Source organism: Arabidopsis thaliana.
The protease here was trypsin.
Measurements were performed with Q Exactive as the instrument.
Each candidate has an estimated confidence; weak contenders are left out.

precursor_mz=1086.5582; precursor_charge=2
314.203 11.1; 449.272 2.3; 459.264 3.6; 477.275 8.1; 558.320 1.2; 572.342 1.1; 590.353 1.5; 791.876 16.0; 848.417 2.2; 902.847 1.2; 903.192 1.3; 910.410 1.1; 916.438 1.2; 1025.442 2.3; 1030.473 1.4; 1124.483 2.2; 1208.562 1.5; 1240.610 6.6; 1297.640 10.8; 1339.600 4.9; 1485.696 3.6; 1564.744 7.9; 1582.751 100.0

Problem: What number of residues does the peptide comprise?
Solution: Number of residues: 20.

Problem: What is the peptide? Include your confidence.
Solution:
1. SILYIPGMGPLNNEDVTNPK (prob. 99%)

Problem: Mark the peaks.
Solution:
mz,ion
314.203,b3
449.272,a4
459.264,y4
477.275,b4
558.320,y5
572.342,b5-H2O
590.353,b5
791.876,y15(2+)
848.417,y16(2+)
916.438,y8
1030.473,y9
1240.610,y11
1297.640,y12
1485.696,y14
1564.744,y15-H2O
1582.751,y15

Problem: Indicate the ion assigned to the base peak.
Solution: The peak at m/z 1582.751 is assigned to y15, which represents the last 15 residues (PGMGPLNNEDVTNPK), charge 1+.